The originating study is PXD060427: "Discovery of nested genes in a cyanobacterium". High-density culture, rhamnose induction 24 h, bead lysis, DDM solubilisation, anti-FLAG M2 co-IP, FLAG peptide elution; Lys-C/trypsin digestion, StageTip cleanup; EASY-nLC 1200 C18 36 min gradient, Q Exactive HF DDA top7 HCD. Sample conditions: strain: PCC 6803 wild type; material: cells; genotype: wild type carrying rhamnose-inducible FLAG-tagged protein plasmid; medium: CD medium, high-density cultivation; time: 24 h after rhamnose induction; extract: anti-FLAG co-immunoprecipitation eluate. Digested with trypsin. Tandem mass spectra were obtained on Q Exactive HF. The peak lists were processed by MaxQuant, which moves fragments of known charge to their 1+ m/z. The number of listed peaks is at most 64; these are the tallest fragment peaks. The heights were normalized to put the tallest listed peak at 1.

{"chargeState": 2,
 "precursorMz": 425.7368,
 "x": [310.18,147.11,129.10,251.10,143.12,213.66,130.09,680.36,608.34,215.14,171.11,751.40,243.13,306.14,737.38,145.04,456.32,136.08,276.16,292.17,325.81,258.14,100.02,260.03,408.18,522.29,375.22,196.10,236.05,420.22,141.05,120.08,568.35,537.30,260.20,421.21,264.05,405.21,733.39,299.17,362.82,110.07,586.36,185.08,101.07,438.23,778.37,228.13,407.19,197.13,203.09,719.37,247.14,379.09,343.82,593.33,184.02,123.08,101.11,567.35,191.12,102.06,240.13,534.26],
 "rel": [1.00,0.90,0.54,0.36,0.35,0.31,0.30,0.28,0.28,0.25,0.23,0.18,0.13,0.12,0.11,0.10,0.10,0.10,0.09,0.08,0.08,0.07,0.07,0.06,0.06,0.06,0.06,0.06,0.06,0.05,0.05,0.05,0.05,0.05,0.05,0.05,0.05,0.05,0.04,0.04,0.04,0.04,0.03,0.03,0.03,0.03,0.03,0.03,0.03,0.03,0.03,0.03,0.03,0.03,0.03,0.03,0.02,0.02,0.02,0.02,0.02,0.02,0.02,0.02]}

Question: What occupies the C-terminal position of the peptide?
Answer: K = lysine.

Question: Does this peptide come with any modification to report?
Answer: Negative.

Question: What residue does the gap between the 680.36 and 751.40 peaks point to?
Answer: The match is alanine (A): gap 71.04, residue mass 71.04.

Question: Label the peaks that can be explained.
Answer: 101.11 [imm K], 102.06 [imm E], 120.08 [imm F], 129.10 [y1-H2O], 130.09 [y1-NH3], 143.12 [a2], 147.11 [y1], 171.11 [b2], 240.13 [b3-H2O], 258.14 [b3], 276.16 [y2], 306.14 [int(SAF)], 375.22 [y3], 405.21 [int(SAFV)], 522.29 [y4], 593.33 [y5], 680.36 [y6], 733.39 [y7-H2O], 751.40 [y7]

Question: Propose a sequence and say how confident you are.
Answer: VASAFVEK
Probability: 99%

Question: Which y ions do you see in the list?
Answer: y1, y2, y3, y4, y5, y6 and y7.

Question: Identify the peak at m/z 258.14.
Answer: Assignment for m/z 258.14: b3, i.e. the first 3 residues (VAS), charge 1+.

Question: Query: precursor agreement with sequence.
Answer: Calculated m/z: 425.7371; error: -0.7 ppm.

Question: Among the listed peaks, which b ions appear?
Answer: b2 and b3.